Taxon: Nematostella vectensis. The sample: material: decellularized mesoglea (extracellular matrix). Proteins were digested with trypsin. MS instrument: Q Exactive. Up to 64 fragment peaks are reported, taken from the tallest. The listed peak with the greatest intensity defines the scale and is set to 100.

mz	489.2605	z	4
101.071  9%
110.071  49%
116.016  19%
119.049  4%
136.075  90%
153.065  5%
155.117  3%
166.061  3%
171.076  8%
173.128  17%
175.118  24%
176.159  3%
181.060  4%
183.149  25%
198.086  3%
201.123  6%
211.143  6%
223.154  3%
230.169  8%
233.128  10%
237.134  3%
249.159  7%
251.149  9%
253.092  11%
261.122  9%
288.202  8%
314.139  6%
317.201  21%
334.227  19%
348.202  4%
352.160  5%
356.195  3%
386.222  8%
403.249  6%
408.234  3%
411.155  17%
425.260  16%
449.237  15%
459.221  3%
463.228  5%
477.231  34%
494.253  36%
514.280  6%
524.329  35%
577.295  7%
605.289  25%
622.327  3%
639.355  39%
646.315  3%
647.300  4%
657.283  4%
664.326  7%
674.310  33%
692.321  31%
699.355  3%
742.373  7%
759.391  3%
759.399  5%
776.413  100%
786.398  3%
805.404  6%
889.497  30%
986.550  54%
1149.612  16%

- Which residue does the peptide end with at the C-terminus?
  Arginine (R)

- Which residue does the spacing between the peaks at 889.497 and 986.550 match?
  The separation is 97.053, consistent with proline (P) at residue mass 97.053.

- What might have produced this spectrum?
  (tmt)-SC(cam)QSIYPLHDVHIR
Probability: 99%

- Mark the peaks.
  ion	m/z
y1	175.118
y2	288.202
y3	425.260
y4	524.329
y5	639.355
y6	776.413
y7	889.497
y8	986.550
y9	1149.612
b1	317.201
b2	477.231
b3	605.289
b4	692.321
b5	805.404
y3-NH3	408.234
y5-NH3	622.327
y6-NH3	759.391
b2-H2O	459.221
b4-H2O	674.310
a2	449.237
a3	577.295
a4	664.326
internal-SI-CO	173.128
internal-PL-CO	183.149
internal-SI	201.123
internal-PL	211.143
internal-LH-CO	223.154
internal-YP-CO	233.128
internal-VH	237.134
internal-LH	251.149
internal-HD	253.092
internal-YP	261.122
internal-PLH	348.202
internal-HDV	352.160
internal-PLHD	463.228
internal-PLHDVH	699.355
Imm-Q	101.071
Imm-H	110.071
Imm-Y	136.075
intact tag	230.169